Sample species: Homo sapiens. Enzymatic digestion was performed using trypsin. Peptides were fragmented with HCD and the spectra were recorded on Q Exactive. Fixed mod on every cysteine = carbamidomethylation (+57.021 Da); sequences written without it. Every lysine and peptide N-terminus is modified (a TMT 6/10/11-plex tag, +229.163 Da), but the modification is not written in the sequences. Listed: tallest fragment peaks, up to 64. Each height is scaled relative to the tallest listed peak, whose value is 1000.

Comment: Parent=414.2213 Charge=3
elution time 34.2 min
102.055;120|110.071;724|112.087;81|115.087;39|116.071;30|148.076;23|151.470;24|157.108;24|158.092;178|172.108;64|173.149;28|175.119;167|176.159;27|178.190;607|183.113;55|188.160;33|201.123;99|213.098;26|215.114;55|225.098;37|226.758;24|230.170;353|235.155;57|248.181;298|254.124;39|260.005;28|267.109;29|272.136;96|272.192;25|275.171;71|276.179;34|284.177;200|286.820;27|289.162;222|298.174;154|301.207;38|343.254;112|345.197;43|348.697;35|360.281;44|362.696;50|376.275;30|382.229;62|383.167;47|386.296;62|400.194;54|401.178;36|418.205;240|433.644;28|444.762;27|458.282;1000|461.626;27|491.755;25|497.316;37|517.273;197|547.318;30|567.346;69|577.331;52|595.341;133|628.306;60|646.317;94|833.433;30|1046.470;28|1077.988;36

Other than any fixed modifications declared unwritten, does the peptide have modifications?
Modifications to report: none.

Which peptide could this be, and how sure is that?
LDHEVEGGR
Chance of being right: 99%

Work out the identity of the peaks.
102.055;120 Imm-E|110.071;724 Imm-H|112.087;81 Imm-R-NH3|115.087;39 n/a|116.071;30 n/a|148.076;23 n/a|151.470;24 n/a|157.108;24 y1-H2O|158.092;178 y1-NH3|172.108;64 n/a|173.149;28 n/a|175.119;167 y1|176.159;27 n/a|178.190;607 n/a|183.113;55 n/a|188.160;33 n/a|201.123;99 n/a|213.098;26 n/a|215.114;55 y2-NH3|225.098;37 n/a|226.758;24 n/a|230.170;353 whole tag|235.155;57 n/a|248.181;298 n/a|254.124;39 n/a|260.005;28 n/a|267.109;29 internal HE|272.136;96 y3-NH3|272.192;25 n/a|275.171;71 n/a|276.179;34 n/a|284.177;200 n/a|286.820;27 n/a|289.162;222 y3|298.174;154 b3++|301.207;38 n/a|343.254;112 b1|345.197;43 n/a|348.697;35 n/a|360.281;44 n/a|362.696;50 b4++|376.275;30 n/a|382.229;62 n/a|383.167;47 n/a|386.296;62 n/a|400.194;54 y4-H2O|401.178;36 y4-NH3|418.205;240 y4|433.644;28 n/a|444.762;27 n/a|458.282;1000 b2|461.626;27 n/a|491.755;25 n/a|497.316;37 n/a|517.273;197 y5|547.318;30 n/a|567.346;69 a3|577.331;52 b3-H2O|595.341;133 b3|628.306;60 y6-H2O|646.317;94 y6|833.433;30 n/a|1046.470;28 n/a|1077.988;36 n/a

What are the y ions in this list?
y1, y3, y4, y5 and y6.

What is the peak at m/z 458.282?
The peak at m/z 458.282 is the ion b2, which here means the first 2 residues (LD), charge 1+.